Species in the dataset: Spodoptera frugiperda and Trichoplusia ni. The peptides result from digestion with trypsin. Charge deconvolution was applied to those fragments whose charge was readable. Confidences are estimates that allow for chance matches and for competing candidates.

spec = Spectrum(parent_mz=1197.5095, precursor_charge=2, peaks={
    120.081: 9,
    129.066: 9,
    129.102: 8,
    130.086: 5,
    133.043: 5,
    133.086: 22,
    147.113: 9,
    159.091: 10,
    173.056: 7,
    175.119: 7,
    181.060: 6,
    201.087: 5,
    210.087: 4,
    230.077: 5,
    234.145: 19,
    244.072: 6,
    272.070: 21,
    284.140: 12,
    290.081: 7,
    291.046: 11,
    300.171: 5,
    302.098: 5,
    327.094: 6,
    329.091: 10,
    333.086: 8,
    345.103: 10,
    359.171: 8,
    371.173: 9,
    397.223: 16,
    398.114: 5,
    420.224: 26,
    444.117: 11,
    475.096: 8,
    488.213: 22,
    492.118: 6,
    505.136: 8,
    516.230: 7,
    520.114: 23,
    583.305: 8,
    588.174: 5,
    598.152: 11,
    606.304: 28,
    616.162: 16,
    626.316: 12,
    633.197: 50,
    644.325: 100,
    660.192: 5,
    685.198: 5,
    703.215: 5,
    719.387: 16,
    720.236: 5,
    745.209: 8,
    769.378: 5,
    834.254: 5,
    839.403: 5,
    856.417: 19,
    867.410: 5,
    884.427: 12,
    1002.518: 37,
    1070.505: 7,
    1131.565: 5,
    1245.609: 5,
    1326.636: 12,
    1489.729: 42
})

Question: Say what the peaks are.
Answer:
120.081 → imm(F)
129.102 → y1-H2O
130.086 → y1-NH3
133.043 → imm(C(cam))
147.113 → y1
159.091 → imm(W)
230.077 → internal GDG
234.145 → y2
272.070 → b2-H2O
290.081 → b2
302.098 → internal GDE
329.091 → b3-H2O
333.086 → internal C[Carbamidomethyl]GD
345.103 → internal GDGD
359.171 → internal PFN
397.223 → internal PWL
420.224 → y3
444.117 → b4-H2O
488.213 → internal PFNE
583.305 → internal PWLW
606.304 → y4
616.162 → b6-H2O
719.387 → y5
745.209 → b7-H2O
769.378 → internal PWLWW
834.254 → b8
856.417 → internal PWLWWS
1002.518 → y7
1131.565 → y8
1245.609 → y9
1489.729 → y11

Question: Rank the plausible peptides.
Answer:
1. EC[Carbamidomethyl]GDGDEAAPFNEPWLWWSK 99%

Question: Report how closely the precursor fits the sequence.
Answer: Since the calculated m/z is 1197.5102, the error works out to -0.6 ppm.

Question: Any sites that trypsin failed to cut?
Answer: No missed sites.